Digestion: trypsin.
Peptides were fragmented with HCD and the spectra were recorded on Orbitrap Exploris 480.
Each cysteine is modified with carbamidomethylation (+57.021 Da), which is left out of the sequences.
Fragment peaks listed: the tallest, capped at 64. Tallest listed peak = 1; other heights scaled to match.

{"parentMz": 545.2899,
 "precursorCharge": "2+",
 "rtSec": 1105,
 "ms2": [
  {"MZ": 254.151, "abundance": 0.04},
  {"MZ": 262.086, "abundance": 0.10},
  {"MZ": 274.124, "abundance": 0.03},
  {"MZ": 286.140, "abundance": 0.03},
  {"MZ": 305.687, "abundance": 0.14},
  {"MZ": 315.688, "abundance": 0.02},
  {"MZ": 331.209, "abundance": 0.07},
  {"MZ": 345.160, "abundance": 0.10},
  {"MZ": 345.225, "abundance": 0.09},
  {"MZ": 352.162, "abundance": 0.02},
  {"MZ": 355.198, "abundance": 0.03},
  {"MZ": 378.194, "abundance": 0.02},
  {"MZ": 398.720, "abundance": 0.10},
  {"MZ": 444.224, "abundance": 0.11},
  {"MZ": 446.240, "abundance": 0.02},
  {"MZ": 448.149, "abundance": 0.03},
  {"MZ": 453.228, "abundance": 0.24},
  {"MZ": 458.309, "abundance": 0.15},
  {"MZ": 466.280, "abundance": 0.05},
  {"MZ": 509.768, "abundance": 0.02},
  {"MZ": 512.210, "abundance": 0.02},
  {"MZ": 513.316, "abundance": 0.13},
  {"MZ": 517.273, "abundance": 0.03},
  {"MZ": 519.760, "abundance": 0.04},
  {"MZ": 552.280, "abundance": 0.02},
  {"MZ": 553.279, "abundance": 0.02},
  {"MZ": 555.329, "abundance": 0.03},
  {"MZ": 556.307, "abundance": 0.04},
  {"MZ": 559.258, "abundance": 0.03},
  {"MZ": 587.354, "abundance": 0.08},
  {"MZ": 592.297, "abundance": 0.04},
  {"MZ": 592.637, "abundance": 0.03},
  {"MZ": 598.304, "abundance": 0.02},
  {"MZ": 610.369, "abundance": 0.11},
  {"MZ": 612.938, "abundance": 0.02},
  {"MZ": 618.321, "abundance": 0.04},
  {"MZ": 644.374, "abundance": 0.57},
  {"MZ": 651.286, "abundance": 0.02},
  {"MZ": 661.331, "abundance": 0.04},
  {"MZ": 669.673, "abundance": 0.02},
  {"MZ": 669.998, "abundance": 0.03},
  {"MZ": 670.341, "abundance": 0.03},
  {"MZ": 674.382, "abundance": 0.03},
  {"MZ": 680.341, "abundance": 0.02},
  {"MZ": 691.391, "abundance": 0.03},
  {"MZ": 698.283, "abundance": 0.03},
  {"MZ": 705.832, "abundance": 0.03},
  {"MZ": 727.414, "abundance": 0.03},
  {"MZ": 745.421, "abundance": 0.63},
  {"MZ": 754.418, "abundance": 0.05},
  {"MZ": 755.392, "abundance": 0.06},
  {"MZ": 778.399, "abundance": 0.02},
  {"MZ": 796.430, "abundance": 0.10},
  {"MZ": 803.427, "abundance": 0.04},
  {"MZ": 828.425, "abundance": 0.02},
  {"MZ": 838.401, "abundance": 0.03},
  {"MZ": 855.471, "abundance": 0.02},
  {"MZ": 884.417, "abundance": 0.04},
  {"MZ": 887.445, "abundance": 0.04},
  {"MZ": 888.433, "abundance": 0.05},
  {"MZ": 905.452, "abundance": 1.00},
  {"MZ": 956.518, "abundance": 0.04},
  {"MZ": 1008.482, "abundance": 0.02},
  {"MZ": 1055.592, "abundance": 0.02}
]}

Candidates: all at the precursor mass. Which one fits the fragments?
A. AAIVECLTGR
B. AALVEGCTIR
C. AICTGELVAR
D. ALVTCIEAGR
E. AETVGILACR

Chosen: C (AICTGELVAR). Matched b and y ion counts: 1 for A, 1 for B, 9 for C, 3 for D and 1 for E.

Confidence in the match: very strong
Explained peaks: 262.086: internal CT | 274.124: internal IC | 345.160: b3 | 345.225: y3 | 444.224: y8-H2O²⁺ | 448.149: internal CTGE | 453.228: y8²⁺ | 458.309: y4 | 509.768: y9²⁺ | 587.354: y5 | 644.374: y6 | 727.414: y7-H2O | 745.421: y7 | 887.445: y8-H2O | 888.433: y8-NH3 | 905.452: y8